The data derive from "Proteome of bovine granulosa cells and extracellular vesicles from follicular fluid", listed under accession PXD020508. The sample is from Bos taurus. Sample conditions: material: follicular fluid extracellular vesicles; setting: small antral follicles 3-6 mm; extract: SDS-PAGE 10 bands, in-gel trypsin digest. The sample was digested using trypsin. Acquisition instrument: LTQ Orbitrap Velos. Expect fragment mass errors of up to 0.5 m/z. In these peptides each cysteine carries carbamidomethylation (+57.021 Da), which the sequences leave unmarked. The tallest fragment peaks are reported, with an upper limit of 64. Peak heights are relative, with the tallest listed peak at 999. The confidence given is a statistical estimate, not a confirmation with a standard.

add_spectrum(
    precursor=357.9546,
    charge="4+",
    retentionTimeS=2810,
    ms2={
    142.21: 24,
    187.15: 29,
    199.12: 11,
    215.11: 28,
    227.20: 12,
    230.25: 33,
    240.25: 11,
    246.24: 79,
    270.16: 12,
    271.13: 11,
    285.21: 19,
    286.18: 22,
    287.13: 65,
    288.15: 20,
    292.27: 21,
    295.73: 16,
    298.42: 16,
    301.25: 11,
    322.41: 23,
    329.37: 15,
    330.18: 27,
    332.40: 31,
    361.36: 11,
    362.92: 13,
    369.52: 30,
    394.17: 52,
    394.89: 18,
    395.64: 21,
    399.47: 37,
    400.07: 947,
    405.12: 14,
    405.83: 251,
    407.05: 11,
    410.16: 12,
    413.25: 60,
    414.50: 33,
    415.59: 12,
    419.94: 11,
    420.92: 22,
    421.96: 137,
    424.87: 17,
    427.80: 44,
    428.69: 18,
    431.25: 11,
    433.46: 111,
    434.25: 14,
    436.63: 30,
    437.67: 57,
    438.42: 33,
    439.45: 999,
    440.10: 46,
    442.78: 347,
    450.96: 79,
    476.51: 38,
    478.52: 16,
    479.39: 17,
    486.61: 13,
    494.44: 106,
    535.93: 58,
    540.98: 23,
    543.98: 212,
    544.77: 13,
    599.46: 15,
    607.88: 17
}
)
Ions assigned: a2 (187.15), b2 (215.11), y2 (246.24), y10^3 (405.83), y11-18^3 (433.46), y11^3 (439.45), y8^2 (494.44), y9^2 (543.98)
Leading candidate: ITQVLHFTKDAR (confidence 99%)
Elemental formula: C64H105N19O18; Mass error: +0.6 ppm; Cleavages seen: 5 of 11; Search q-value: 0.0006; Precursor neutral mass: 1427.789 Da; Order not fixed by the main ion series: L5-D10, A11-R12